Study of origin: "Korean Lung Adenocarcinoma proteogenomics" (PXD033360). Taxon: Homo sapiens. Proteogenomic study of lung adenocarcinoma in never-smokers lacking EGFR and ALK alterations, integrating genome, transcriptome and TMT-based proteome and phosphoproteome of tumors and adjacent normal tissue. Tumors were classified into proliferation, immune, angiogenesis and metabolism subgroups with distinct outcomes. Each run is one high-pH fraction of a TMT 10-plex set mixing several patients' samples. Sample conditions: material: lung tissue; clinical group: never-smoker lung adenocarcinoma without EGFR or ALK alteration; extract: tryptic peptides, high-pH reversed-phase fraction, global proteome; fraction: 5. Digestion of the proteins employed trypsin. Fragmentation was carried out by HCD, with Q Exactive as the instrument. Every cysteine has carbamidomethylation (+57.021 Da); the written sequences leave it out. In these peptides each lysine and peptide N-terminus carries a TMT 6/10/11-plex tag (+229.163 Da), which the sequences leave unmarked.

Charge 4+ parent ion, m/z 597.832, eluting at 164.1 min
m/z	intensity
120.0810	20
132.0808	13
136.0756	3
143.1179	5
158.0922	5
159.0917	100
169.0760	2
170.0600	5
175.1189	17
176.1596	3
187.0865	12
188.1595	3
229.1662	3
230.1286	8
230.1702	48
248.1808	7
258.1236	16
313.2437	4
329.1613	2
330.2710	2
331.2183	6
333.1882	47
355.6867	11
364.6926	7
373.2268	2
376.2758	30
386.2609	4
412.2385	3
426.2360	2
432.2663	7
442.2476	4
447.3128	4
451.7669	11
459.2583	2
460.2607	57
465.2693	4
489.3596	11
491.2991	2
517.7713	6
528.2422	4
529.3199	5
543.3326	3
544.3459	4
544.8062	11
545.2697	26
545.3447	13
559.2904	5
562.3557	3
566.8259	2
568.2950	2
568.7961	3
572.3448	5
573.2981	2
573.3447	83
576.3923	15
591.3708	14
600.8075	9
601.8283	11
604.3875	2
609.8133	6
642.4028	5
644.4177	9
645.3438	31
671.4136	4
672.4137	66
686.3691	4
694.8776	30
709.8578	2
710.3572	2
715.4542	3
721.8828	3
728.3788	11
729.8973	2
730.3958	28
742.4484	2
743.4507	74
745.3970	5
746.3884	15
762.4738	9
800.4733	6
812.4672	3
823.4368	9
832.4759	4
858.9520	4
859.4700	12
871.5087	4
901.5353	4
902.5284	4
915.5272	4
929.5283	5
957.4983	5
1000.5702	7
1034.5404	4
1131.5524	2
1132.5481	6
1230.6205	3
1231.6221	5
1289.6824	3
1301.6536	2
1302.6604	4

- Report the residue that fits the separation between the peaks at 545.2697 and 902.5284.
  They sit 357.2587 apart, and that matches lysine (K) with a TMT 6/10/11-plex tag (residue mass 357.2579).

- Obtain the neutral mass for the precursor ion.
  In daltons, 2387.299, from (m/z − 1.00728) × 4.

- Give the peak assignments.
  158.0922 = y1-NH3, 159.0917 = immonium W, 175.1189 = y1, 230.1286 = int(AW-CO), 230.1702 = tag ion, 258.1236 = int(AW), 329.1613 = int(AWA), 331.2183 = b1, 333.1882 = y3, 432.2663 = a2, 442.2476 = b2-H2O, 451.7669 = y6²⁺, 460.2607 = b2, 528.2422 = y5-NH3, 544.3459 = int(WK), 544.8062 = y7²⁺, 545.2697 = y5, 545.3447 = a3, 573.3447 = b3, 601.8283 = y8²⁺, 644.4177 = a4, 645.3438 = y9²⁺, 672.4137 = b4, 686.3691 = y10-NH3²⁺, 694.8776 = y10²⁺, 715.4542 = a5, 721.8828 = y11-NH3²⁺, 730.3958 = y11²⁺, 743.4507 = b5, 823.4368 = y12²⁺, 858.9520 = y13²⁺, 901.5353 = a6, 902.5284 = y6, 929.5283 = b6, 1000.5702 = b7, 1289.6824 = y9

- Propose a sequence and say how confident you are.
  #1 TELVAWAVSNWKPDSAR: 99%

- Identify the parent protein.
  3-galactosyl-N-acetylglucosaminide 4-alpha-L-fucosyltransferase FUT3 (FUT3, P21217), residues 190 to 206; number of other genes with the same peptide: 1.

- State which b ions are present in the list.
  b1, b2, b3, b4, b5, b6 and b7.